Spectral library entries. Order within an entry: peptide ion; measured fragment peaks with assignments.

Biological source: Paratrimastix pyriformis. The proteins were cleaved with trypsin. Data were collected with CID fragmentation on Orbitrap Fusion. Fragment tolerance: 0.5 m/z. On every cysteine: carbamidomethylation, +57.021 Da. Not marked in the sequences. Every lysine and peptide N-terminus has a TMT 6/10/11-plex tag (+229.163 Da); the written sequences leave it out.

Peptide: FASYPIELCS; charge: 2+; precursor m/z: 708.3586
266.1	17	y2
274.1	4	?
340.2	4	?
376.3	14	?
377.4	3	?
379.2	9	y3
399.0	4	?
448.2	4	b2
489.3	4	?
490.3	6	?
508.1	10	y4
519.3	16	?
523.3	6	?
524.5	3	?
535.1	4	?
575.8	86	?
576.8	4	?
584.4	22	?
590.0	4	?
594.3	5	?
610.3	12	?
613.1	6	?
617.2	4	?
640.1	4	?
642.0	4	?
642.9	3	?
644.7	4	?
646.9	4	?
650.9	5	?
653.8	100	?
654.9	6	?
655.7	66	?
656.7	5	?
660.6	6	?
668.3	4	?
672.2	4	?
673.4	9	?
680.7	4	?
682.8	4	?
687.1	6	?
689.4	4	?
690.5	7	?
696.5	8	?
698.3	45	b4
699.3	37	?
700.2	5	?
718.2	20	y6
729.9	3	?
732.7	15	?
733.8	4	?
750.4	22	?
765.6	6	?
773.2	3	?
775.7	9	?
787.2	12	?
801.3	4	?
813.3	12	?
817.1	4	?
881.4	6	y7
908.5	27	b6
938.7	5	?
1037.6	31	b7
1150.7	55	b8
1152.0	3	?
Estimated probability: 0.99